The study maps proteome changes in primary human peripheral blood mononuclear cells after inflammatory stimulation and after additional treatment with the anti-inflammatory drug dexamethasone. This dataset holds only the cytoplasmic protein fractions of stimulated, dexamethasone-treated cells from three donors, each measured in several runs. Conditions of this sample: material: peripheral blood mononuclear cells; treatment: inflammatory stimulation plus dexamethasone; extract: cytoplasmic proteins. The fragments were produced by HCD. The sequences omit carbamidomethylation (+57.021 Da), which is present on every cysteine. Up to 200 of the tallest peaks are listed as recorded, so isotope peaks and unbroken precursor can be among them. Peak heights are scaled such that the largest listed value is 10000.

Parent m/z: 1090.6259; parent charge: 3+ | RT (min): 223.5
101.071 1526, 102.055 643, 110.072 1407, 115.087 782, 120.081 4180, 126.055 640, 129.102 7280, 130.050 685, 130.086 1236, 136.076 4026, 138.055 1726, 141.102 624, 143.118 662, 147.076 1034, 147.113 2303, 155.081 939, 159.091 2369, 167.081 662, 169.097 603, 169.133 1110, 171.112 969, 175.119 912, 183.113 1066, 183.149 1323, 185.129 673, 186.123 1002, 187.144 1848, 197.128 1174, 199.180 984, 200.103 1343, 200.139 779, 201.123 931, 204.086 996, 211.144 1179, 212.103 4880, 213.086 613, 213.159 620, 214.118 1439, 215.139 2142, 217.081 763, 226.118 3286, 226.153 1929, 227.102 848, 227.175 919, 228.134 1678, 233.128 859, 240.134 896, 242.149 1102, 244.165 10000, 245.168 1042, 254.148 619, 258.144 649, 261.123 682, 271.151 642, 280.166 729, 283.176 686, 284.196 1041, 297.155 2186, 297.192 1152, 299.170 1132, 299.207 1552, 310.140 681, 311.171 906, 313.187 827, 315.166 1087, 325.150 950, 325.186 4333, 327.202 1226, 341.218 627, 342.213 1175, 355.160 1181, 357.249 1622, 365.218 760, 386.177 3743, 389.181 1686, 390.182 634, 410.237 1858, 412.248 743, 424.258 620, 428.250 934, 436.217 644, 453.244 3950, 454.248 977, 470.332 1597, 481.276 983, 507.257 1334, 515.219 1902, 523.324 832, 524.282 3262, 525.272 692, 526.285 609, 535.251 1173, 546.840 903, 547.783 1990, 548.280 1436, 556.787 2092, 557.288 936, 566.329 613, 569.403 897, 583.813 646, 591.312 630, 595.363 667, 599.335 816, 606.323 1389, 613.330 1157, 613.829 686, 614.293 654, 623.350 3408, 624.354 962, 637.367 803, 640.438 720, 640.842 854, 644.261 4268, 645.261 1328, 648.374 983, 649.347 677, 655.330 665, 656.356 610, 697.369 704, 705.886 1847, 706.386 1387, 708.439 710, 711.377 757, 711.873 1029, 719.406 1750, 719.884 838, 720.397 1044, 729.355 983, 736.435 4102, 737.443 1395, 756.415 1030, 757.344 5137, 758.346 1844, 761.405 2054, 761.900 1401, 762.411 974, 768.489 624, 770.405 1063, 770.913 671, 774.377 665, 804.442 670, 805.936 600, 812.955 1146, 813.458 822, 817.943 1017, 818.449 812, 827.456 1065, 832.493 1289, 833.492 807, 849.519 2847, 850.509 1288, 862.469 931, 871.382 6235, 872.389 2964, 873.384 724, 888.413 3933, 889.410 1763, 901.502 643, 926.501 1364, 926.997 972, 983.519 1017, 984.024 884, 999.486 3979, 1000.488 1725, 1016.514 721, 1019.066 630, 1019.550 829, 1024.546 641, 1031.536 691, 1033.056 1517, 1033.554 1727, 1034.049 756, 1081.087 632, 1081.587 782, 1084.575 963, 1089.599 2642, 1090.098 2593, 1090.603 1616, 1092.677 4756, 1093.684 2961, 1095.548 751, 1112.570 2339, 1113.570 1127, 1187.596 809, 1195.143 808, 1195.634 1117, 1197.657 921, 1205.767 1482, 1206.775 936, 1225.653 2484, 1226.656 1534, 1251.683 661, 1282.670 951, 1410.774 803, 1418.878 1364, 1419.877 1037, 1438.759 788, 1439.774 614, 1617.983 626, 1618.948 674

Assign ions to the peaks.
y1 at 147.113; y2 at 244.165; y3 at 357.249; y4 at 470.332; y5 at 569.403; y6 at 640.438; y7 at 768.489; y10 at 1092.677; y10 2+ at 546.840; y11 at 1205.767; y14 at 1418.878; b2 at 271.151; b3 at 386.177; b4 at 515.219; b5 at 644.261; b6 at 757.344; b7 at 871.382; b8 at 999.486; b9 at 1112.570; b9 2+ at 556.787; b10 at 1225.653; b10 2+ at 613.330; b11 at 1282.670; b13 at 1438.759; b13 2+ at 719.884; b14 2+ at 770.405; b16 2+ at 862.469; b17 2+ at 926.501; b19 2+ at 983.519; b20 2+ at 1033.056; b23 2+ at 1195.143; b24 2+ at 1251.683; y1-H2O at 129.102; y1-NH3 at 130.086; y2-H2O at 226.153; b9-NH3 at 1095.548; b9-H2O 2+ at 547.783; b13-NH3 2+ at 711.377; b14-H2O 2+ at 761.405; b15-H2O 2+ at 817.943; b20-NH3 2+ at 1024.546; b21-NH3 2+ at 1081.087; a6 at 729.355; a9 at 1084.575; a10 at 1197.657; a13 at 1410.774; internal-GGV at 214.118; internal-LGG at 228.134; internal-GVT-H2O at 240.134; internal-GVT at 258.144; internal-LLG at 284.196; internal-QAV at 299.170; internal-IAQ at 313.187; internal-GGVT at 315.166; internal-LPN at 325.186; internal-LGGV at 327.202; internal-LLGG at 341.218; internal-VLPN at 424.258; internal-PNIQ at 453.244; internal-PNIQA at 524.282; internal-PNIQAV at 623.350; imm. Q at 101.071; imm. E at 102.055; y2 isotope at 245.168; internal-PNIQ isotope at 454.248; b9-H2O 2+ isotope at 548.280; b9 2+ isotope at 557.288; b10 2+ isotope at 613.829; internal-PNIQAV isotope at 624.354; b5 isotope at 645.261; b13-NH3 2+ isotope at 711.873; b6 isotope at 758.346; b14-H2O 2+ isotope at 761.900; b14 2+ isotope at 770.913; b15-H2O 2+ isotope at 818.449; b7 isotope at 872.389; b17 2+ isotope at 926.997; b19 2+ isotope at 984.024; b8 isotope at 1000.488; b20 2+ isotope at 1033.554; b20 2+ 2nd isotope at 1034.049; b21-NH3 2+ isotope at 1081.587; y10 isotope at 1093.684; b9 isotope at 1113.570; y11 isotope at 1206.775; b10 isotope at 1226.656; y14 isotope at 1419.877; b13 isotope at 1439.774

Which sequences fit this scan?
  RNDEELNKLLGGVTIAQGGVLPNIQAVLLPK [99%]

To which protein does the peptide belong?
Histone H2A type 1-A (H2AC1, Q96QV6), residues 89 to 119 (other genes whose proteins hold it: 2).